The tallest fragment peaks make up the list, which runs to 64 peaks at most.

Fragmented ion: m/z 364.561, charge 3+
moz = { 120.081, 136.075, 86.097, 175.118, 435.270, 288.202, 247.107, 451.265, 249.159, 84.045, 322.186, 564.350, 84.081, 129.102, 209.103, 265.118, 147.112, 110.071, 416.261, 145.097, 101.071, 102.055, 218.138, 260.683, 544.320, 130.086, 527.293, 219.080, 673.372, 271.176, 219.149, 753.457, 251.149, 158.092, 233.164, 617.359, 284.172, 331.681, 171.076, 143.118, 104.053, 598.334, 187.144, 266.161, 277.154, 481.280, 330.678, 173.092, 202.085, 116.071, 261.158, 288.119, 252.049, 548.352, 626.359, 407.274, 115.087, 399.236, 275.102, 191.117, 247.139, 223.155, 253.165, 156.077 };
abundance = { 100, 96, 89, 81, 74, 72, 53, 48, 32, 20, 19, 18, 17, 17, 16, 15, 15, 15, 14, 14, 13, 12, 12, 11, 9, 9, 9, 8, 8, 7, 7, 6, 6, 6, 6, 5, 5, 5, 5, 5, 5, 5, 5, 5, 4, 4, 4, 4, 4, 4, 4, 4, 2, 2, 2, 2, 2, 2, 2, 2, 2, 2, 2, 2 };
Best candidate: LAHLLQQLR
Probability: 0.99
Modifications: none | Elemental formula: C49H86N16O12 | Calculated mass: 1090.6611 Da | Intensity explained: 43% | Bonds covered: 6 of 8 | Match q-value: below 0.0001 | Observed mass: 1090.661 Da | Order not shown by the fragments: L1-H3
Matched peaks:
ion	m/z
immonium Q-NH3	84.045
immonium L/I	86.097
immonium Q	101.071
immonium H	110.071
y1-NH3	158.092
y1	175.118
b4^2	218.138
y2-NH3	271.176
y2	288.202
b3	322.186
y3-NH3	399.236
a4	407.274
y3	416.261
b4	435.270
y8-NH3^2	481.280
y4-NH3	527.293
y4	544.320
b5	548.352
y6-NH3	753.457

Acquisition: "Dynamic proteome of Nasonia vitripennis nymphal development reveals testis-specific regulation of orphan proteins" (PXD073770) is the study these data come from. Sample origin: Nasonia vitripennis. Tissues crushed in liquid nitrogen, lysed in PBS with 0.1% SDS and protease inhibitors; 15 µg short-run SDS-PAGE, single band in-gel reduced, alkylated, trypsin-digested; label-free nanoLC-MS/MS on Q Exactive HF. For digestion, trypsin was used. MS instrument: Q Exactive HF.